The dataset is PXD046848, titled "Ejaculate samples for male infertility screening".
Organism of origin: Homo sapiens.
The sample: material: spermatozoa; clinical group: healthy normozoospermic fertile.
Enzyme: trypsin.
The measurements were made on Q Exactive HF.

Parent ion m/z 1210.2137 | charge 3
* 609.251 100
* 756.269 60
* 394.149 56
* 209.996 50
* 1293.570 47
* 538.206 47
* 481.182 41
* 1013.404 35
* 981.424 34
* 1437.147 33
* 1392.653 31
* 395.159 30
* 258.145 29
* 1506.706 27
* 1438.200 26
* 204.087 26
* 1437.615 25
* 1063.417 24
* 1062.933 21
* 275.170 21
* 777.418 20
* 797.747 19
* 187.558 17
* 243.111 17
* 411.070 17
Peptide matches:
#1 C[+39.9949]IHSGAM[+15.9949]PQNYQDSLGHEVIVNNQC[+57.0215]STNSLQK (0.40)
Observed mass: 3627.619 Da
Fragment matches: 258.145 is y2-NH3 | 275.170 is y2 | 394.149 is b3 | 481.182 is b4 | 538.206 is b5 | 609.251 is b6 | 756.269 is b7 | 777.418 is y7 | 1293.570 is y11 | 1392.653 is y12 | 1437.147 is y25(2+)